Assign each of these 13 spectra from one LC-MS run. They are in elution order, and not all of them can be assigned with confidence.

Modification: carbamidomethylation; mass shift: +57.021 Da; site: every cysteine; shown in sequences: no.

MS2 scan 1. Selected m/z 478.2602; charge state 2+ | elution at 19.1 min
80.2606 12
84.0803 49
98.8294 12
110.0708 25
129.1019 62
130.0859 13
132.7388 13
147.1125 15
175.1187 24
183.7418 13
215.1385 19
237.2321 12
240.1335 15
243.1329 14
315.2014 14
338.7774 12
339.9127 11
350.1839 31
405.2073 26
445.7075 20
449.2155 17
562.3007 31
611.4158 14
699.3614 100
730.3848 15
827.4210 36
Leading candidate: KQHIE(+14.02)MR (prob. 0.85); alternatively anything else (prob. 0.15)
Modified residues: methylation on E5
Share of listed intensity explained: 57%
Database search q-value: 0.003
Order not shown by the fragments: E5-M6
Fragment ions: 84.0803 = imm(K-NH3) | 110.0708 = imm(H) | 175.1187 = y1 | 240.1335 = b2-NH3 | 350.1839 = y5(2+) | 405.2073 = y6-H2O(2+) | 449.2155 = y3 | 562.3007 = y4 | 699.3614 = y5 | 827.4210 = y6

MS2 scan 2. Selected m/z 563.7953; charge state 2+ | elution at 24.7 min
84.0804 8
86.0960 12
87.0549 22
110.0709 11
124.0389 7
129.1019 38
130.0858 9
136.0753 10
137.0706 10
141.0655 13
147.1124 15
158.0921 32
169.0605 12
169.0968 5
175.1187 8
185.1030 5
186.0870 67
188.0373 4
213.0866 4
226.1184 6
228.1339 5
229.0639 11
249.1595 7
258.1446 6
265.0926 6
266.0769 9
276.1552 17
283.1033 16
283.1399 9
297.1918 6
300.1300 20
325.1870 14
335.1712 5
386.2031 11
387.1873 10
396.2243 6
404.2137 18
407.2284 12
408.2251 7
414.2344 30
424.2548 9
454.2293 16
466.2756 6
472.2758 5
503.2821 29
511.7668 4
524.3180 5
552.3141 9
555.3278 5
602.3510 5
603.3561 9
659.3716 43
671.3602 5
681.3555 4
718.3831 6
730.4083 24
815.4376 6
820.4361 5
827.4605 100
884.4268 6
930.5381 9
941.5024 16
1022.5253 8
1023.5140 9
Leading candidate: none found

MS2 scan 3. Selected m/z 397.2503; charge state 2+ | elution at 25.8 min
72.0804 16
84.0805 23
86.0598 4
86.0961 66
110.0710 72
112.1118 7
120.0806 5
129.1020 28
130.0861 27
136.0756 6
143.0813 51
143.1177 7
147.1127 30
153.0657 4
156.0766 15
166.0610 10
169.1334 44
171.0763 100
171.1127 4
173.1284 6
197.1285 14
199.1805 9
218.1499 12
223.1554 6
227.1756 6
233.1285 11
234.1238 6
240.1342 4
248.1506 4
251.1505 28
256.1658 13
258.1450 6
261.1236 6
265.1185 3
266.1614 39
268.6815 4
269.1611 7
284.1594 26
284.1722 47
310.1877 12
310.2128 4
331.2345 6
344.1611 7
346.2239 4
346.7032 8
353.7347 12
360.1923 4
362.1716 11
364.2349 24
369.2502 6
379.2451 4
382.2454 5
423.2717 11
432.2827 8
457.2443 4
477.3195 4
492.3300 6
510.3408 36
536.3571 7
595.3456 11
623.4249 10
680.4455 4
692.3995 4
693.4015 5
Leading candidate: (+26.02)-SGLIIHK (prob. 0.85); alternatively anything else (prob. 0.15)
Modified residues: an acetaldehyde adduct on the N-terminus
Share of listed intensity explained: 68%
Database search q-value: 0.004
Order not shown by the fragments: none
Fragment ions: 84.0805 = imm(K-NH3) | 86.0598 = a1 | 86.0961 = imm(L/I) | 110.0710 = imm(H) | 129.1020 = y1-H2O | 130.0861 = y1-NH3 | 143.0813 = a2 | 143.1177 = internal GL-CO | 147.1127 = y1 | 153.0657 = b2-H2O | 171.0763 = b2 | 171.1127 = internal GL | 199.1805 = internal LI-CO | 223.1554 = internal IH-CO | 227.1756 = internal LI | 251.1505 = internal IH | 256.1658 = a3 | 266.1614 = y2-H2O | 284.1594 = b3 | 284.1722 = y2 | 364.2349 = internal IIH | 379.2451 = y3-H2O | 477.3195 = internal LIIH | 492.3300 = y4-H2O | 510.3408 = y4 | 623.4249 = y5 | 680.4455 = y6

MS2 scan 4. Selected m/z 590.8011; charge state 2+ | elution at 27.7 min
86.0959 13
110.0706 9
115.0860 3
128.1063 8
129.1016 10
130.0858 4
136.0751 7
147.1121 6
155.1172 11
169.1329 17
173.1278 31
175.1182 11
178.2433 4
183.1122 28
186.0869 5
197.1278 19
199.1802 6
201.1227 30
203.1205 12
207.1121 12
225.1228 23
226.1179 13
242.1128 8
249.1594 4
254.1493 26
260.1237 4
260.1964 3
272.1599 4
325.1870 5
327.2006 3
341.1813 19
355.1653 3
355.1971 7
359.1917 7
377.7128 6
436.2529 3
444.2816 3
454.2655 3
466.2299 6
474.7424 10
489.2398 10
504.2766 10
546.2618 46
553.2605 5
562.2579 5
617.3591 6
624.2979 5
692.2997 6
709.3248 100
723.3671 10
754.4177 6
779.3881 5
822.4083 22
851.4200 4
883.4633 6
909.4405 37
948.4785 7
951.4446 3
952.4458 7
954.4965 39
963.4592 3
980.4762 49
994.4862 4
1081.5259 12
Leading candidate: VTASIYGGE(+14.02)NR (prob. 0.85); alternatively anything else (prob. 0.15)
Modified residues: methylation on E9
Share of listed intensity explained: 59%
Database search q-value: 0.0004
Order not shown by the fragments: G8-N10
Fragment ions: 86.0959 = imm(L/I) | 136.0751 = imm(Y) | 173.1278 = a2 | 175.1182 = y1 | 183.1122 = b2-H2O | 201.1227 = b2 | 242.1128 = internal TAS-H2O | 254.1493 = b3-H2O | 260.1237 = internal TAS | 272.1599 = b3 | 341.1813 = b4-H2O | 355.1653 = y6(2+) | 359.1917 = b4 | 454.2655 = b5-H2O | 489.2398 = y4 | 546.2618 = y5 | 692.2997 = y6-NH3 | 709.3248 = y6 | 822.4083 = y7 | 909.4405 = y8 | 963.4592 = y9-NH3 | 980.4762 = y9 | 1081.5259 = y10

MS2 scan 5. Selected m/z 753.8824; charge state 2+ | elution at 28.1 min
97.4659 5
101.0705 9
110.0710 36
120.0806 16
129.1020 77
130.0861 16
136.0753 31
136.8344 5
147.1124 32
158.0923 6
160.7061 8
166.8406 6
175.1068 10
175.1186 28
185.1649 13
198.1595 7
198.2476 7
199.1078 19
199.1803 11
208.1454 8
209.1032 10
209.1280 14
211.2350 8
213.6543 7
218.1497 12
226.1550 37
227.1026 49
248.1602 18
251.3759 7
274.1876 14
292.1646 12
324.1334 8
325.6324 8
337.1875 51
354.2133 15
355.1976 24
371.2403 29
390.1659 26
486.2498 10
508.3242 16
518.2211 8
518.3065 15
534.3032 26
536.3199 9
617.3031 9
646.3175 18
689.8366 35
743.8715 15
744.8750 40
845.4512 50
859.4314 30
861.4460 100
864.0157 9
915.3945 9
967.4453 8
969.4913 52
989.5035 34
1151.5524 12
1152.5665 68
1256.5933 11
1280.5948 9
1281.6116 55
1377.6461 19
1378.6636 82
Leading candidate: KPEYQP(+15.99)TEFPVR (prob. 0.70); alternatively anything else (prob. 0.30)
Fragment ions: 101.0705 = imm(Q) | 120.0806 = imm(F) | 136.0753 = imm(Y) | 158.0923 = y1-NH3 | 175.1186 = y1 | 198.1595 = a2 | 199.1078 = internal PE-CO | 208.1454 = b2-H2O | 209.1280 = b2-NH3 | 226.1550 = b2 | 227.1026 = internal PE | 274.1876 = y2 | 337.1875 = b3-H2O | 354.2133 = y3-NH3 | 355.1976 = b3 | 371.2403 = y3 | 390.1659 = internal PEY | 486.2498 = y8-H2O(2+) | 518.2211 = internal PEYQ | 518.3065 = y4 | 646.3175 = b5 | 689.8366 = y11(2+) | 744.8750 = p-H2O(2+) | 861.4460 = y7 | 989.5035 = y8 | 1152.5665 = y9 | 1281.6116 = y10 | 1378.6636 = y11

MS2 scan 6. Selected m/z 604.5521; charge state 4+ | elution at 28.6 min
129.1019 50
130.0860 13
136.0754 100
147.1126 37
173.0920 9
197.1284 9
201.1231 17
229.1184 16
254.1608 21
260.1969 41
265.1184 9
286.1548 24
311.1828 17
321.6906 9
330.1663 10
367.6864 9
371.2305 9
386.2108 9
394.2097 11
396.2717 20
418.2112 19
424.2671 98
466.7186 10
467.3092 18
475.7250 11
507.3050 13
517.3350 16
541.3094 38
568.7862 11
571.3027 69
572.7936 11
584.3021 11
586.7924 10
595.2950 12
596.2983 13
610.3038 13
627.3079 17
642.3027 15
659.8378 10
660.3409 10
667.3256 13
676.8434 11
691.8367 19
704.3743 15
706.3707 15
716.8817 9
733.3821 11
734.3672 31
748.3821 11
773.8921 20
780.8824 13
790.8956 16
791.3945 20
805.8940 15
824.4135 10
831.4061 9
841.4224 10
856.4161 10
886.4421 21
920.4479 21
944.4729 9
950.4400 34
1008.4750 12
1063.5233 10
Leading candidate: RPGLM(+15.99)YTDLVMKDMNDKEIK as its M+2 isotope (prob. 0.55); alternatively RPGLM(+15.99)YTDLVMKDMN(+0.98)DKEIK as its M+1 isotope (prob. 0.40)
The 1 Da shift has two readings: isotope or deamidation.
Fragment ions under the best match: 129.1019 = y1-H2O | 130.0860 = y1-NH3 | 136.0754 = imm(Y) | 147.1126 = y1 | 201.1231 = internal DL-CO | 229.1184 = internal DL | 254.1608 = b2 | 260.1969 = y2 | 265.1184 = internal YT | 286.1548 = b5(2+) | 311.1828 = b3 | 330.1663 = internal TDL | 367.6864 = b6(2+) | 371.2305 = y3-H2O | 396.2717 = a4 | 418.2112 = b7(2+) | 424.2671 = b4 | 466.7186 = b8-H2O(2+) | 475.7250 = b8(2+) | 507.3050 = b5-CH4SO | 517.3350 = y4 | 571.3027 = b5 | 572.7936 = b10-H2O(2+) | 667.3256 = y11-NH3(2+) | 706.3707 = a6 | 734.3672 = b6 | 886.4421 = b8-CH4SO | 950.4400 = b8 | 1063.5233 = b9

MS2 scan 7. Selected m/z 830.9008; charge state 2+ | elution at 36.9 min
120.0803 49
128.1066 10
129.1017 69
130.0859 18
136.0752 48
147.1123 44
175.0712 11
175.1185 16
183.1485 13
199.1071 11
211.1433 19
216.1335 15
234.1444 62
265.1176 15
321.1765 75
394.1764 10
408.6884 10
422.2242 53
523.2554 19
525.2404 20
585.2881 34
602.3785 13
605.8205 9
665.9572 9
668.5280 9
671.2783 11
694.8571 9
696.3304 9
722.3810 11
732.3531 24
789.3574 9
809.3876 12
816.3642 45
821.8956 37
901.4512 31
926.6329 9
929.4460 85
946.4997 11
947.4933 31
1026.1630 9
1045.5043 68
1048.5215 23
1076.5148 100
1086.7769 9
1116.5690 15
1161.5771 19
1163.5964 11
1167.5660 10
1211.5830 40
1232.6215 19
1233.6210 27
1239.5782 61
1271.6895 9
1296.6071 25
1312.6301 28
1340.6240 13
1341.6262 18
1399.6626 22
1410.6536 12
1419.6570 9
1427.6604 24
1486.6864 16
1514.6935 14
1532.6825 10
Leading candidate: E(+14.02)TDHYRIFYTSSK (prob. 0.70); alternatively ETD(+14.02)HYRIFYTSSK (prob. 0.10); alternatively anything else (prob. 0.20)
Localization is not certain.
Fragment ions under the best match: 120.0803 = imm(F) | 129.1017 = y1-H2O | 130.0859 = y1-NH3 | 136.0752 = imm(Y) | 147.1123 = y1 | 175.0712 = internal SS | 216.1335 = y2-H2O | 234.1444 = y2 | 265.1176 = internal YT | 321.1765 = y3 | 408.6884 = b6(2+) | 422.2242 = y4 | 585.2881 = y5 | 732.3531 = y6 | 816.3642 = b6 | 821.8956 = p-H2O(2+) | 901.4512 = a7 | 929.4460 = b7 | 1048.5215 = a8 | 1076.5148 = b8 | 1211.5830 = a9 | 1239.5782 = b9 | 1312.6301 = a10 | 1340.6240 = b10 | 1341.6262 = b10 isotope | 1399.6626 = y11-NH3 | 1427.6604 = b11 | 1486.6864 = a12 | 1514.6935 = b12

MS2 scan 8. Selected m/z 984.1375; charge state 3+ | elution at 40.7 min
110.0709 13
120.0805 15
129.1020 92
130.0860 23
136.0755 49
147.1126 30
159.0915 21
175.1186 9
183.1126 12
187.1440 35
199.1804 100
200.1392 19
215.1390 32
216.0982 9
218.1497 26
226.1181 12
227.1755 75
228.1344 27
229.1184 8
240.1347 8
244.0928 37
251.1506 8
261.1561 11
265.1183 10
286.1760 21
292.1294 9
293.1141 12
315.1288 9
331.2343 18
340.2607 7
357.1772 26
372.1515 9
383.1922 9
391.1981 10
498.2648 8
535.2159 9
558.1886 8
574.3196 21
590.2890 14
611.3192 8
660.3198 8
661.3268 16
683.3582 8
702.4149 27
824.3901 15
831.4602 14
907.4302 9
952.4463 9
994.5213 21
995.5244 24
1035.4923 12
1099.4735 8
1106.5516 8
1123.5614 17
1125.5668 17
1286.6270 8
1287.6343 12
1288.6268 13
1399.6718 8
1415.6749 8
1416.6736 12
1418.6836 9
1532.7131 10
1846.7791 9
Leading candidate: TLAWQTKDGEAKDFFLM(+15.99)QYAGSNANK (prob. 0.90)
Modified residues: oxidation on M17
Share of listed intensity explained: 37%
Order not shown by the fragments: T1-L2, W4-L16, G21-A24
Fragment ions: 120.0805 = imm(F) | 129.1020 = y1-H2O | 130.0860 = y1-NH3 | 136.0755 = imm(Y) | 147.1126 = y1 | 159.0915 = imm(W) | 187.1440 = a2 | 215.1390 = b2 | 216.0982 = internal AGS | 261.1561 = y2 | 286.1760 = b3 | 292.1294 = internal YAG | 391.1981 = internal KDF | 590.2890 = y6 | 661.3268 = y7 | 824.3901 = y8 | 952.4463 = y9 | 1099.4735 = y10 | 1416.6736 = y25-NH3(2+)

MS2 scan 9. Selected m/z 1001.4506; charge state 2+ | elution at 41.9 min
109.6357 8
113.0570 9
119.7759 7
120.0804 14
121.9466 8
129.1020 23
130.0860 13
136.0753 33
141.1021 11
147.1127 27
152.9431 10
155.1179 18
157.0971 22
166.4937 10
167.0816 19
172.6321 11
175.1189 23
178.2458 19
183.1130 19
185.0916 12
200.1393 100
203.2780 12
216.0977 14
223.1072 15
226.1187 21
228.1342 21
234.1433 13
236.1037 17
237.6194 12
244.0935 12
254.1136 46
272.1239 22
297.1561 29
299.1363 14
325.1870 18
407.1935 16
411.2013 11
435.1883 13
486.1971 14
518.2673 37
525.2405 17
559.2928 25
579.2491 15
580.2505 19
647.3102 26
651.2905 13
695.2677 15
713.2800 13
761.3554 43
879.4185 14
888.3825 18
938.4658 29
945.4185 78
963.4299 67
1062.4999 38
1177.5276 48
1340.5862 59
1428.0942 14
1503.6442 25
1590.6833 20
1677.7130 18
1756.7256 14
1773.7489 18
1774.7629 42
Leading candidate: NLPSSYYDVW(+15.99)NEQNTR (prob. 0.90)
Modified residues: oxidation on W10
Share of listed intensity explained: 60%
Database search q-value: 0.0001
Order not shown by the fragments: N1-L2, Q13-T15
Fragment ions: 136.0753 = imm(Y) | 157.0971 = internal PS-CO | 167.0816 = internal PS-H2O | 175.1189 = y1 | 185.0916 = internal PS | 200.1393 = a2 | 216.0977 = internal NT | 228.1342 = b2 | 244.0935 = internal NE | 254.1136 = internal PSS-H2O | 272.1239 = internal PSS | 325.1870 = b3 | 435.1883 = internal PSSY | 486.1971 = internal NEQN | 518.2673 = y4 | 647.3102 = y5 | 713.2800 = internal PSSYYD | 761.3554 = y6 | 945.4185 = y7-H2O | 963.4299 = y7 | 1062.4999 = y8 | 1177.5276 = y9 | 1340.5862 = y10 | 1503.6442 = y11 | 1590.6833 = y12 | 1677.7130 = y13 | 1774.7629 = y14

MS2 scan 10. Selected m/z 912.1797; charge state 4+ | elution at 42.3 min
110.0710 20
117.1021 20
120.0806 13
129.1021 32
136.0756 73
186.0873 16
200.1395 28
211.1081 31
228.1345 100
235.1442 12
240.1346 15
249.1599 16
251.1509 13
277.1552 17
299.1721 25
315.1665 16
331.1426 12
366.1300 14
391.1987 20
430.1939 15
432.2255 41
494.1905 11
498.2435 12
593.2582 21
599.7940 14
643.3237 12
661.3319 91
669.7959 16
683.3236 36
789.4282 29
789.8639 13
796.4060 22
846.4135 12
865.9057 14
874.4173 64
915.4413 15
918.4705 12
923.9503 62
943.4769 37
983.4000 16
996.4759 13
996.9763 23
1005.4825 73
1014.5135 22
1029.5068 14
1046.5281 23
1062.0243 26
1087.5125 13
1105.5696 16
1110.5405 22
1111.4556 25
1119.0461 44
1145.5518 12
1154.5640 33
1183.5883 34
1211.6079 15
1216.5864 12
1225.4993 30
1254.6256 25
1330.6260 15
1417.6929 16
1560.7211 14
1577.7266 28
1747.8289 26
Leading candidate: VQSDYSSTDAGNLANLYVGLCYAHQEKPNW(+15.99)TK (prob. 0.70); alternatively anything else (prob. 0.30)
Fragment ions: 110.0710 = imm(H) | 129.1021 = y1-H2O | 136.0756 = imm(Y) | 186.0873 = internal AN | 200.1395 = a2 | 211.1081 = b2-NH3 | 228.1345 = b2 | 249.1599 = internal LY-CO | 277.1552 = internal LY | 299.1721 = internal NLA | 315.1665 = b3 | 331.1426 = internal GLC | 366.1300 = internal SDY | 391.1987 = internal NLY | 430.1939 = b4 | 432.2255 = y3-H2O | 494.1905 = internal QSDY | 593.2582 = b5 | 643.3237 = y5-H2O | 661.3319 = y5 | 789.4282 = y6 | 865.9057 = y14-NH3(2+) | 874.4173 = y14(2+) | 915.4413 = y15-NH3(2+) | 918.4705 = y7 | 923.9503 = y15(2+) | 983.4000 = b9 | 996.4759 = y16-H2O(2+) | 996.9763 = y16-NH3(2+) | 1005.4825 = y16(2+) | 1029.5068 = y8-NH3 | 1046.5281 = y8 | 1062.0243 = y17(2+) | 1110.5405 = y18-NH3(2+) | 1111.4556 = b11 | 1119.0461 = y18(2+) | 1145.5518 = y19-H2O(2+) | 1154.5640 = y19(2+) | 1183.5883 = y9 | 1225.4993 = b12 | 1254.6256 = y10 | 1417.6929 = y11 | 1577.7266 = y12 | 1747.8289 = y14

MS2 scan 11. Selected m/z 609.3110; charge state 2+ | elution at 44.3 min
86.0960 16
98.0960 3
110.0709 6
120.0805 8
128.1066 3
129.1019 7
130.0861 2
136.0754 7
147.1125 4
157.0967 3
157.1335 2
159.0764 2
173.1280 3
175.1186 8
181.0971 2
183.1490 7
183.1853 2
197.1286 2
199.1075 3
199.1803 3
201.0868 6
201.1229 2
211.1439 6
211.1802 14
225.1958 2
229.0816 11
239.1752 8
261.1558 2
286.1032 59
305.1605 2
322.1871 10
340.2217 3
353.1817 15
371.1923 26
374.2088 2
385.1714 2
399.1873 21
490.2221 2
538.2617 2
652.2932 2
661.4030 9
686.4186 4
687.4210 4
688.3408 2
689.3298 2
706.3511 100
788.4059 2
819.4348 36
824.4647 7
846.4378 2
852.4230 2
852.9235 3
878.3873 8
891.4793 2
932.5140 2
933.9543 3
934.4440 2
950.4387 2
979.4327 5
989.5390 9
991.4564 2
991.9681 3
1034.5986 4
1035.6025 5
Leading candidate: (+26.02)-SDGIIPASEFR (prob. 0.90)
Modified residues: an acetaldehyde adduct on the N-terminus
Share of listed intensity explained: 66%
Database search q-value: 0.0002
Order not shown by the fragments: S1-D2, P6-A7, S8-E9
Fragment ions: 86.0960 = imm(L/I) | 120.0805 = imm(F) | 159.0764 = internal AS | 175.1186 = y1 | 183.1490 = internal IP-CO | 201.0868 = a2 | 211.1439 = internal IP | 229.0816 = b2 | 286.1032 = b3 | 305.1605 = y2-NH3 | 322.1871 = y2 | 371.1923 = a4 | 385.1714 = internal PASE | 399.1873 = b4 | 538.2617 = y4 | 688.3408 = y6-H2O | 689.3298 = y6-NH3 | 706.3511 = y6 | 819.4348 = y7 | 932.5140 = y8 | 989.5390 = y9

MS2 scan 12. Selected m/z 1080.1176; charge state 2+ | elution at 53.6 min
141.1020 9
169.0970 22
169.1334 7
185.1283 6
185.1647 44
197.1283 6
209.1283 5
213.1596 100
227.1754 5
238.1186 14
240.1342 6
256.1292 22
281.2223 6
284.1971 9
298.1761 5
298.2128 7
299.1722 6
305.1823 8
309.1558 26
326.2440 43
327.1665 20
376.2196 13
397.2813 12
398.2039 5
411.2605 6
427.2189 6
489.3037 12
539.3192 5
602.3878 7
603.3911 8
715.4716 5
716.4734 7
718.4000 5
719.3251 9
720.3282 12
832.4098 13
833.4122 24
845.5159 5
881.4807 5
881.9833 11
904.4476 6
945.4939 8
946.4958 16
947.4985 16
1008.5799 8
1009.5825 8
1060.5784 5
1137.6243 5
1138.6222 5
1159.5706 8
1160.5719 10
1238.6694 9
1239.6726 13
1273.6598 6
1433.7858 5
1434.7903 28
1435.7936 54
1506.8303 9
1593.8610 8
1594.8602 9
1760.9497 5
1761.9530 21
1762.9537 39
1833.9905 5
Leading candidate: VVISPASAPVTEYELIIAGTK as its M+1 isotope (prob. 0.75); alternatively anything else (prob. 0.25)
Fragment ions: 305.1823 = y3 | 376.2196 = y4 | 489.3037 = y5 | 602.3878 = y6 | 603.3911 = y6 isotope | 715.4716 = y7 | 716.4734 = y7 isotope | 1433.7858 = y13 | 1434.7903 = y13 isotope

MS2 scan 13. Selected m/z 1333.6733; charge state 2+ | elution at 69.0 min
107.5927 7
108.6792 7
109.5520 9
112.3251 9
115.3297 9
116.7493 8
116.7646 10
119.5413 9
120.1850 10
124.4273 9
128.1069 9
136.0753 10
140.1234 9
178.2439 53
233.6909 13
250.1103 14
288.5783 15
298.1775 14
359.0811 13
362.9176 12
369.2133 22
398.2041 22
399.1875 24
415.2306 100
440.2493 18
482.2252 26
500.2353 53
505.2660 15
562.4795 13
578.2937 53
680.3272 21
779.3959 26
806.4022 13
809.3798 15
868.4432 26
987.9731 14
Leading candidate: (+42.01)-LDQTPTVAAIAAFQDYLDLYPNGK (prob. 0.40); alternatively anything else (prob. 0.60)
Fragment ions: 128.1069 = a1 | 136.0753 = imm(Y) | 298.1775 = internal PTV | 369.2133 = internal PTVA | 398.2041 = y4-NH3 | 399.1875 = b3 | 415.2306 = y4 | 440.2493 = internal PTVAA | 482.2252 = b4-H2O | 500.2353 = b4 | 505.2660 = internal YLDL | 578.2937 = y5 | 680.3272 = b6-H2O | 779.3959 = b7-H2O | 806.4022 = y7 | 868.4432 = b8

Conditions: Sampled organism(s): Prevotella intermedia ATCC 25611 = DSM 20706. Sample details: strain: ATCC 25611; medium: brain-heart infusion and tryptic soy broth with hemin, vitamin K and cysteine; time: 24 h growth. Protease used: trypsin. MS/MS acquired on Orbitrap Fusion Lumos.